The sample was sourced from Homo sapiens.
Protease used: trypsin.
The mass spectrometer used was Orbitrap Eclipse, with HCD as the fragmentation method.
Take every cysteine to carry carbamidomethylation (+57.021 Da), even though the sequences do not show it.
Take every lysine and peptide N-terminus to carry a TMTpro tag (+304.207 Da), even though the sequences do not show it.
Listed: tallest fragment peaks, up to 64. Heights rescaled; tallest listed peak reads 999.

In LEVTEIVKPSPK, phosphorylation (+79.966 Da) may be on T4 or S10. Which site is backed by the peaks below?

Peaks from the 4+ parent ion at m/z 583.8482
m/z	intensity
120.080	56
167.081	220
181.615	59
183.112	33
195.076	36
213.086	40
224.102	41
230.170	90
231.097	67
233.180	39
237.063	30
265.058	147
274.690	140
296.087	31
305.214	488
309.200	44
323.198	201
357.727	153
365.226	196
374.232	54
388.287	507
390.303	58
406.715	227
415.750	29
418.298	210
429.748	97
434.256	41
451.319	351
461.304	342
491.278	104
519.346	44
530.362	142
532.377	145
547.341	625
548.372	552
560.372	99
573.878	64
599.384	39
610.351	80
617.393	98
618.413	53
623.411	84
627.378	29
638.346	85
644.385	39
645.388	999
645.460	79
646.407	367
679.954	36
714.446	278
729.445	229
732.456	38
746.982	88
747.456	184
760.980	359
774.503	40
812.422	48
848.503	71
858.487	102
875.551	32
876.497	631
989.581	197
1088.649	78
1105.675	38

LEVTEIVKPS[Phospho]PK, with S10 as the site. S10 fits y4 2+ at 406.715, b8 2+ at 760.980 and b5 at 876.497; the alternative, T4, fails to.

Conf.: high
Interpreted peaks:
mz,ion
213.086,int TE-H2O
231.097,int TE
237.063,int PS[Phospho]-CO
265.058,int PS[Phospho]
274.690,y2 2+
305.214,cleaved tag
309.200,y3-H3PO4 2+
357.727,y4-H3PO4 2+
390.303,a1
406.715,y4 2+
418.298,b1
451.319,y1
519.346,a2
530.362,y2-H2O
532.377,int VK
547.341,b2
548.372,y2
573.878,y5-H3PO4 2+
617.393,y3-H3PO4
618.413,a3
623.411,y6-H3PO4 2+
645.460,int IVK
646.407,b3
679.954,y7-H3PO4 2+
714.446,y4-H3PO4
729.445,b4-H2O
747.456,b4
760.980,b8 2+
774.503,int EIVK
812.422,y4
848.503,a5
858.487,b5-H2O
876.497,b5
989.581,b6
1088.649,b7